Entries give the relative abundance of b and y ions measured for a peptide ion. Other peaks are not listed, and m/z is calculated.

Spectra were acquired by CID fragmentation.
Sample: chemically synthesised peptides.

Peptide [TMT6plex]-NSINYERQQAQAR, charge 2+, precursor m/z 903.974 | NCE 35
344.213 / 19 (b1)
374.215 / 4 (y3)
429.239 / 4 (y7++)
431.245 / 23 (b2)
445.252 / 10 (y4)
544.329 / 26 (b3)
553.793 / 7 (b7++)
573.310 / 10 (y5)
575.292 / 3 (y9++)
617.823 / 3 (b8++)
632.313 / 5 (y10++)
658.372 / 38 (b4)
681.852 / 17 (b9++)
688.855 / 13 (y11++)
701.369 / 60 (y6)
717.370 / 16 (b10++)
732.371 / 20 (y12++)
781.400 / 84 (b11++)
816.918 / 68 (b12++)
821.435 / 36 (b5)
857.470 / 64 (y7)
950.478 / 100 (b6)
986.513 / 3 (y8)
1106.579 / 22 (b7)
1149.576 / 7 (y9)
1234.638 / 8 (b8)
1263.619 / 6 (y10)
1362.696 / 8 (b9)
1376.703 / 2 (y11)
1433.733 / 9 (b10)
1463.735 / 1 (y12)
1561.792 / 11 (b11)
1632.829 / 40 (b12)

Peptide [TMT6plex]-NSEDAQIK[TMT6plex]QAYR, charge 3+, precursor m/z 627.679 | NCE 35
338.182 / 2 (y2)
344.213 / 3 (b1)
409.219 / 2 (y3)
431.245 / 2 (b2)
447.772 / 3 (y5++)
504.314 / 4 (y6++)
537.278 / 3 (y4)
560.288 / 8 (b3)
568.343 / 2 (y7++)
603.861 / 100 (y8++)
661.375 / 13 (y9++)
672.880 / 10 (b8++)
675.315 / 74 (b4)
725.896 / 2 (y10++)
736.909 / 19 (b9++)
746.352 / 5 (b5)
769.412 / 13 (y11++)
772.428 / 25 (b10++)
853.959 / 23 (b11++)
874.410 / 7 (b6)
894.536 / 2 (y5)
987.494 / 2 (b7)
1007.620 / 1 (y6)

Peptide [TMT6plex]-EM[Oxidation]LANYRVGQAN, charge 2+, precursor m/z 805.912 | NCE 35
359.213 / 17 (b1)
506.248 / 8 (b2)
562.292 / 17 (b7++)
611.826 / 8 (b8++)
619.332 / 8 (b3)
644.347 / 17 (y6)
690.369 / 17 (b4)
704.366 / 33 (b10++)
739.885 / 100 (b11++)
921.454 / 8 (y8)
992.491 / 8 (y9)
1105.575 / 8 (y10)

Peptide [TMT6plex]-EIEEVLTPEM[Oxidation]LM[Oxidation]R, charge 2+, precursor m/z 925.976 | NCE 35
601.339 / 40 (b3)
730.382 / 40 (b4)
808.369 / 40 (y6)
829.450 / 60 (b5)
909.417 / 40 (y7)
942.535 / 60 (b6)
1022.501 / 20 (y8)
1043.582 / 100 (b7)
1269.678 / 20 (b9)

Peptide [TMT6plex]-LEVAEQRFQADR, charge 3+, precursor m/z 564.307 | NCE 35
175.119 / 11 (y1)
343.254 / 3 (b1)
361.183 / 3 (y3)
460.738 / 100 (y7++)
472.297 / 13 (b2)
489.242 / 3 (y4)
525.260 / 1 (y8++)
528.306 / 8 (b7++)
571.365 / 7 (b3)
601.840 / 3 (b8++)
610.313 / 9 (y10++)
636.310 / 9 (y5)
642.402 / 12 (b4)
665.869 / 6 (b9++)
674.834 / 4 (y11++)
701.388 / 4 (b10++)
758.901 / 47 (b11++)
771.445 / 40 (b5)
899.504 / 1 (b6)

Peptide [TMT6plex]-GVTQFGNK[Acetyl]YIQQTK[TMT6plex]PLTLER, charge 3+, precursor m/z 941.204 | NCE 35
287.192 / 7 (b1)
304.162 / 2 (y2)
386.260 / 17 (b2)
417.246 / 5 (y3)
487.308 / 13 (b3)
518.293 / 9 (y4)
543.348 / 9 (y7++)
552.306 / 92 (b8++)
593.871 / 7 (y8++)
615.366 / 35 (b4)
631.377 / 4 (y5)
633.838 / 2 (b9++)
657.901 / 9 (y9++)
690.380 / 2 (b10++)
721.930 / 29 (y10++)
728.430 / 100 (y6)
754.409 / 1 (b11++)
762.435 / 30 (b5)
778.472 / 23 (y11++)
818.438 / 3 (b12++)
819.456 / 15 (b6)
860.004 / 10 (y12++)
868.962 / 2 (b13++)
945.057 / 6 (y13++)
1002.078 / 5 (y14++)
1030.589 / 26 (y15++)
1047.591 / 50 (b14++)
1085.688 / 28 (y7)
1096.117 / 7 (b15++)
1103.605 / 54 (b8)
1152.659 / 10 (b16++)
1168.152 / 7 (y17++)
1186.736 / 40 (y8)
1203.183 / 16 (b17++)
1218.676 / 59 (y18++)
1259.725 / 12 (b18++)
1266.668 / 37 (b9)
1268.210 / 25 (y19++)
1314.794 / 31 (y9)
1324.247 / 55 (b19++)
1379.752 / 26 (b10)
1442.853 / 31 (y10)
1507.811 / 12 (b11)
1555.937 / 14 (y11)
1635.869 / 7 (b12)
1719.000 / 10 (y12)
1736.917 / 6 (b13)
1889.106 / 2 (y13)

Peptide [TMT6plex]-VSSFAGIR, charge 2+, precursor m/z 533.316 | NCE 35
175.119 / 21 (y1)
288.203 / 2 (y2)
329.239 / 26 (b1)
345.224 / 4 (y3)
416.271 / 14 (b2)
503.303 / 11 (b3)
563.330 / 6 (y5)
650.371 / 39 (b4)
721.408 / 37 (b5)
737.394 / 73 (y7)
778.430 / 100 (b6)
891.514 / 38 (b7)

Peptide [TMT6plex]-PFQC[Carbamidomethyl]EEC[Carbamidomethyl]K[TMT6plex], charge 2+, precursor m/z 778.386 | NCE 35
327.223 / 1 (b1)
376.276 / 33 (y1)
474.291 / 41 (b2)
477.715 / 1 (y5++)
536.306 / 100 (y2)
602.350 / 69 (b3)
615.278 / 1 (y7++)
665.349 / 80 (y3)
762.381 / 25 (b4)
794.392 / 36 (y4)
891.423 / 71 (b5)
954.422 / 100 (y5)
1020.466 / 87 (b6)
1082.481 / 38 (y6)
1180.496 / 29 (b7)
1229.549 / 30 (y7)